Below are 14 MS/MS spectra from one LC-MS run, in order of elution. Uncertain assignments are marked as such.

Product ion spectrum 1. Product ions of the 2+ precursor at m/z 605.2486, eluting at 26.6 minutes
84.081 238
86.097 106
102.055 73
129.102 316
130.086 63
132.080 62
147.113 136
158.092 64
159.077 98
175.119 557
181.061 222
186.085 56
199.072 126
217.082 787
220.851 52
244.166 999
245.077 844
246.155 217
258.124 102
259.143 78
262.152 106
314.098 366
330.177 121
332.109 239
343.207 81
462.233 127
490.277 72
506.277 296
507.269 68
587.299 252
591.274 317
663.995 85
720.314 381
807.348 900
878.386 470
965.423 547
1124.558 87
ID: DESASEESEAR, 99%
Formula: C45H72N14O25
Interpreted peaks: y1 175.119, y2 246.155, y4 462.233, y5 591.274, y6 720.314, y7 807.348, y8 878.386, y9 965.423, b2 245.077, b3 332.109, y1-NH3 158.092, b3-H2O 314.098, a2 217.082, internal-SA 159.077, Imm-E 102.055

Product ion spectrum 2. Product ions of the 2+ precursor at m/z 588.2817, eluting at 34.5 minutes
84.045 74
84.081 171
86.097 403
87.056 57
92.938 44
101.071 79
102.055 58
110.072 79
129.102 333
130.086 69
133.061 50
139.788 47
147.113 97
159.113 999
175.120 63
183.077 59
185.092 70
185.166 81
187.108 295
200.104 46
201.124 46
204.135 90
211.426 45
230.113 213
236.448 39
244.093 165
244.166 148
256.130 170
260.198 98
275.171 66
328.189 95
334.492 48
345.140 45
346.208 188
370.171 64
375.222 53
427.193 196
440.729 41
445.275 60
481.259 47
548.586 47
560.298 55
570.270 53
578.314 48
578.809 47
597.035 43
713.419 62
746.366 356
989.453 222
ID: SVDQGEDVAAGK, 99%
Formula: C47H78N14O21
Interpreted peaks: y1 147.113, y2 204.135, y3 275.171, y4 346.208, y5 445.275, y6 560.298, y8 746.366, y10 989.453, b2 187.108, y1-H2O 129.102, y1-NH3 130.086, a2 159.113, internal-AAG 200.104, internal-DQ 244.093, Imm-E-H2O 84.045, Imm-K-NH3 84.081, Imm-Q 101.071, Imm-E 102.055

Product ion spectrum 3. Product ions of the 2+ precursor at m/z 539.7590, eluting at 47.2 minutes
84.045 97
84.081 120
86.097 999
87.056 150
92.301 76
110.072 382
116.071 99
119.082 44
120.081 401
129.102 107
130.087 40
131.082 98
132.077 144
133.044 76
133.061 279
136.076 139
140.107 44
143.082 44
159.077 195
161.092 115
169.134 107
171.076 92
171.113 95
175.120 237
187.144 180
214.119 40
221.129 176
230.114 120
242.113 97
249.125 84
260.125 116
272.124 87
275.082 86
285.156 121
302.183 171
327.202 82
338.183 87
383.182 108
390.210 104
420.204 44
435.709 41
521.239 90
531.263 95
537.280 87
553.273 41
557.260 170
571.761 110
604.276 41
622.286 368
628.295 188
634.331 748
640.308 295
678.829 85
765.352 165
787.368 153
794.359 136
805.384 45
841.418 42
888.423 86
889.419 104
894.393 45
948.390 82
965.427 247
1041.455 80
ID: IGNC[Carbamidomethyl]PFSQR, 99%
Formula: C45H71N15O14S
Interpreted peaks: y1 175.120, y3 390.210, y4 537.280, y5 634.331, y6 794.359, y8 965.427, b2 171.113, b3 285.156, y8-NH3 948.390, Imm-Q-NH3 84.045, Imm-L/I 86.097, Imm-N 87.056, Imm-F 120.081, Imm-C(cam) 133.044
Another precursor seems to contribute: TGTITTFEHAHNMR, charge 3, m/z 539.26; its peaks: b2 159.077, b3 260.125, y3 420.204, y4 557.260, y5 628.295

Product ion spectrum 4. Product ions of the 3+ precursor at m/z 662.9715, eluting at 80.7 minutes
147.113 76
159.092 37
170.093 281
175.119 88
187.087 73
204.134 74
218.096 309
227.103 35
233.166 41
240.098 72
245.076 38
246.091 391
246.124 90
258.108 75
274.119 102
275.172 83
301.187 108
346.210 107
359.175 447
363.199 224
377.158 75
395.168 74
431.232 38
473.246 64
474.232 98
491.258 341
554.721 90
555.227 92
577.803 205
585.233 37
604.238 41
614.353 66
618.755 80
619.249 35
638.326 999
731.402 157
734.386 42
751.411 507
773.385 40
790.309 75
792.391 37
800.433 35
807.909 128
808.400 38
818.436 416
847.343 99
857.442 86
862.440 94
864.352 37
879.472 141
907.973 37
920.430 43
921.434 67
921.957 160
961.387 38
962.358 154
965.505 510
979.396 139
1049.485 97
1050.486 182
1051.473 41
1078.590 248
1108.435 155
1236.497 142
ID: QEHPEWGDEQLFQTSR, 99%
Formula: C86H123N25O30
Interpreted peaks: y1 175.119, y3 363.199, y4 491.258, y5 638.326, y6 751.411, y7 879.472, b2 258.108, b3 395.168, b8 979.396, b9 1108.435, b9++ 554.721, b10 1236.497, b10++ 618.755, y4-H2O 473.246, y4-NH3 474.232, y6-NH3 734.386, y7-NH3 862.440, y7-H2O++ 431.232, b2-H2O 240.098, b3-H2O 377.158, b5-NH3 604.238, b6-NH3 790.309, b7-NH3 847.343, b8-H2O 961.387, b8-NH3 962.358, internal-PE 227.103, internal-DE 245.076, internal-PEWGD 585.233, Imm-W 159.092, b9++ M+1 555.227
Another precursor seems to contribute: NMLFSGTNIAAGK, charge 2, m/z 662.34; its peaks: y1 147.113, y2 204.134, b2 246.091, y3 275.172, y4 346.210, b3 359.175, y8 731.402, y9 818.436, y10 965.505, y11 1078.590

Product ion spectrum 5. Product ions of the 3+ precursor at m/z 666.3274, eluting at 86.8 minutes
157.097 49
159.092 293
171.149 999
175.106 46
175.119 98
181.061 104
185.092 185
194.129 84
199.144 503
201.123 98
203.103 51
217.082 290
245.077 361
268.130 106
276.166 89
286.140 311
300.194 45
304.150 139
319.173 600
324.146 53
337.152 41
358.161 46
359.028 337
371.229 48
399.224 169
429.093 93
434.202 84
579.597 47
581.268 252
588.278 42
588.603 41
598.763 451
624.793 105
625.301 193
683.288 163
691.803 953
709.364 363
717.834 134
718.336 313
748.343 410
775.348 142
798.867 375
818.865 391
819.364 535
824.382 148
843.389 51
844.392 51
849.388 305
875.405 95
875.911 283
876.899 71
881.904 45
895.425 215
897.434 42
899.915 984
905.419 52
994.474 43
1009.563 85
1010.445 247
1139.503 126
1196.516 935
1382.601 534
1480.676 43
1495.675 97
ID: VVTTTLWGEDADKFDGSR, 99%
Formula: C87H133N23O31
Interpreted peaks: y1 175.119, y3 319.173, y4 434.202, y5 581.268, y6 709.364, y7 824.382, y8 895.425, y9 1010.445, y10 1139.503, y11 1196.516, y11++ 598.763, y12 1382.601, y12++ 691.803, y13 1495.675, y13++ 748.343, y14++ 798.867, y15++ 849.388, y16++ 899.915, b2 199.144, b3 300.194, y12-NH3++ 683.288, a2 171.149, internal-TT-CO 175.106, internal-TT-H2O 185.092, internal-VT 201.123, internal-TT 203.103, internal-ED-CO 217.082, internal-ED 245.077, internal-TTT-H2O 286.140, internal-TTT 304.150, Imm-W 159.092

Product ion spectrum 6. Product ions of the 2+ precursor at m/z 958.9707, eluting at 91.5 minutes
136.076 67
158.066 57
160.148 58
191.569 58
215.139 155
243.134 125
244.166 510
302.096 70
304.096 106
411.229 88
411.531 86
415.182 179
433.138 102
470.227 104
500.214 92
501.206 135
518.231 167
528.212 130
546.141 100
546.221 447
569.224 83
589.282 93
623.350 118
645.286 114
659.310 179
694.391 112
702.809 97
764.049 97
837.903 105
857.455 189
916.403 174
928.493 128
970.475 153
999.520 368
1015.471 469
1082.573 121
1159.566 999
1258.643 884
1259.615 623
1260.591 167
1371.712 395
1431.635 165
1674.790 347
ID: IEGDMIVC[Carbamidomethyl]AAYAHELPK, 99%
Formula: C84H133N21O26S2
Interpreted peaks: y2 244.166, y5 623.350, y6 694.391, y7 857.455, y8 928.493, y9 999.520, y10 1159.566, y11 1258.643, y12 1371.712, y15 1674.790, y15++ 837.903, b2 243.134, b4 415.182, b5 546.221, b6 659.310, b13 1431.635, b5-H2O 528.212, a2 215.139, a5 518.231, internal-EGD 302.096, internal-GDM 304.096, internal-EGDM 433.138, internal-YAHE 501.206, Imm-Y 136.076

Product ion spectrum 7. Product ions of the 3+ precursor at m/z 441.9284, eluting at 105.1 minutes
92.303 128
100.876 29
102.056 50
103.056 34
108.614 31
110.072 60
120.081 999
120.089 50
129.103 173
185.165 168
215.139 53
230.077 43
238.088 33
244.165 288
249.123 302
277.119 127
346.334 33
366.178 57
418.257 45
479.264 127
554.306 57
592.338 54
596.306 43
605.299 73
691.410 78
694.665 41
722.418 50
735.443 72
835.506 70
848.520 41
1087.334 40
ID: FELVIDHLIPK, 90%
Formula: C64H102N14O16
Interpreted peaks: y2 244.165, y6 722.418, y7 835.506, y7++ 418.257, b2 277.119, y1-H2O 129.103, a2 249.123, internal-IDH 366.178, internal-IDHL 479.264, Imm-E 102.056, Imm-H 110.072, Imm-F 120.081

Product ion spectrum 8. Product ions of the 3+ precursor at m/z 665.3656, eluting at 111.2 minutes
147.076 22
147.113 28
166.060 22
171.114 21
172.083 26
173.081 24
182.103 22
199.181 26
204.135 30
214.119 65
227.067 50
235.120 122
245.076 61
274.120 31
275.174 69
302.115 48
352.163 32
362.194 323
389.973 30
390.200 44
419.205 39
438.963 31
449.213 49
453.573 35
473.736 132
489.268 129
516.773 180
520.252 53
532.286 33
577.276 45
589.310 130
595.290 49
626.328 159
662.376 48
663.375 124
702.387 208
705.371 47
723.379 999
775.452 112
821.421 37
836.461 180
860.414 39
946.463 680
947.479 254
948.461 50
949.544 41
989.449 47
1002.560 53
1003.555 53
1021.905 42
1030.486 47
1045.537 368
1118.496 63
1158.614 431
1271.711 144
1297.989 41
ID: RFDLGLEDVLIPHVDAGK, 99%
Formula: C90H144N24O27
Interpreted peaks: y1 147.113, y2 204.135, y3 275.174, y4 390.200, y5 489.268, y6 626.328, y7 723.379, y7++ 362.194, y8 836.461, y9 949.544, b3 419.205, b4 532.286, b5 589.310, b6 702.387, b8 946.463, b8++ 473.736, b9 1045.537, b10 1158.614, b11 1271.711, y7-H2O 705.371, internal-LG 171.114, internal-ED-H2O 227.067, internal-PH 235.120, internal-ED 245.076, internal-HVD 352.163, internal-PHVD 449.213, internal-PHVDA 520.252, internal-PHVDAG 577.276

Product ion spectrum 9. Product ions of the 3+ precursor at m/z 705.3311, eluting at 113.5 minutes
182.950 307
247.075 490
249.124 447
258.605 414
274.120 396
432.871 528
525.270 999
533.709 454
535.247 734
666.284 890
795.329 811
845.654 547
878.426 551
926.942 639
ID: LDVNTQSFVSDIEMSSGER, 60%
Interpreted peaks: y5 535.247, y6 666.284, y7 795.329, b5-H2O 525.270

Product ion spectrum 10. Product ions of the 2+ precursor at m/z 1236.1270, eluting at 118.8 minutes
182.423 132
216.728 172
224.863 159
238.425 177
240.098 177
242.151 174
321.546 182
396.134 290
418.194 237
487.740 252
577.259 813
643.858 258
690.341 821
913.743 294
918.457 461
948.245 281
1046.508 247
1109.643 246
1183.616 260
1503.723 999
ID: TLQQLQQQSQELQEVLGETDR, 90%
Formula: C102H171N31O40
Interpreted peaks: y5 577.259, y6 690.341, y8 918.457, y9 1046.508, y13 1503.723, b10 1183.616, internal-LQ 242.151

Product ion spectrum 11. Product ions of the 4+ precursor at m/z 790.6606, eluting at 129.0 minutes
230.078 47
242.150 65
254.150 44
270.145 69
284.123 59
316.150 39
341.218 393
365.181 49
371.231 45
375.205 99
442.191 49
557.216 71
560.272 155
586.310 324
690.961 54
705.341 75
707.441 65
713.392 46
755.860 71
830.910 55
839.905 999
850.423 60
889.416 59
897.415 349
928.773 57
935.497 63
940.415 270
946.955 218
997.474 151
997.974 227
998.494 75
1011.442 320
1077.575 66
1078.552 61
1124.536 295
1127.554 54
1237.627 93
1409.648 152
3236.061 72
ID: VIQLGTLVDNLTVDPATGDILAGC[Carbamidomethyl]HPNPMK, 90%
Formula: C137H227N37O44S2
Interpreted peaks: y3 375.205, y5 586.310, y7++ 442.191, y8 940.415, y9 1011.442, y10 1124.536, y11 1237.627, y13 1409.648, y13++ 705.341, y14++ 755.860, y16++ 839.905, y16+++ 560.272, y17++ 897.415, y18++ 946.955, y19++ 997.474, b3 341.218, y16-H2O++ 830.910, b7-H2O 707.441, internal-DN 230.078, internal-IQ 242.150, internal-PAT 270.145, internal-DPA 284.123, internal-TVD 316.150, internal-GTLV 371.231, y19++ M+1 997.974

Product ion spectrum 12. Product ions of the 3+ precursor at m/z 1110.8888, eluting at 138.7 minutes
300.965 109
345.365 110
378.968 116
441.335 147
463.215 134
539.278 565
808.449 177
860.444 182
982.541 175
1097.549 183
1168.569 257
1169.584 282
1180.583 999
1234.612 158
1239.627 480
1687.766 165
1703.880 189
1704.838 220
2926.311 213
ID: EEITTQHLEVPLQAEIMEAADSSFGSSGLLK, 60%
Interpreted peaks: y8 808.449, y11 1097.549, y12 1168.569, y13 1239.627, b10 1180.583, internal-PLQAE 539.278

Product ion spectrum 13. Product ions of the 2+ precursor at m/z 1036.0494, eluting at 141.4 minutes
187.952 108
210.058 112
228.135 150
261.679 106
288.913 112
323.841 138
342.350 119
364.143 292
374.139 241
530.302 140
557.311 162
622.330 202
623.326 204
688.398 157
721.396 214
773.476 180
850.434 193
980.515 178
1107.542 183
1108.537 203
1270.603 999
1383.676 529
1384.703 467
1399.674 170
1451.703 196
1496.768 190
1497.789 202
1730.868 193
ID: GGLLSFLLYQEEVGQYVR, 99%
Formula: C96H147N23O28
Interpreted peaks: y5 622.330, y6 721.396, y7 850.434, y9 1107.542, y10 1270.603, y11 1383.676, y12 1496.768, y14 1730.868, b3 228.135, b7 688.398, b6-H2O 557.311, y9 M+1 1108.537

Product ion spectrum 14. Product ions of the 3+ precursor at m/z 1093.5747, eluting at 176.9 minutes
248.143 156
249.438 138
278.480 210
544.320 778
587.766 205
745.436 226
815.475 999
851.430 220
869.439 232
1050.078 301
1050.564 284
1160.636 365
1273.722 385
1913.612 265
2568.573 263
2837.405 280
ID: IEEAQLANPDVPLGPAENFLMTLASIGGLAAR, 60%
Interpreted peaks: y6 544.320, y9 815.475, y12 1160.636, y13 1273.722, y21++ 1050.078, b8 869.439, b8-H2O 851.430

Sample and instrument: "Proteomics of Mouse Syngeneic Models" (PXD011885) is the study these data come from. The sample was prepared from Mus musculus. Ten commonly used mouse syngeneic tumor models were characterised by proteomics, alongside genomics and transcriptomics, to compare them with human tumors for immuno-oncology model selection. Cells grown in vitro and tumors grown in immunocompetent strain-matched mice were split into membrane-enriched and soluble fractions. These runs are membrane fractions, one per model. Conditions of this sample: strain: EMT6; tumor type: breast cancer; extract: membrane-enriched fraction. Digest: trypsin. These are HCD spectra acquired on Q Exactive.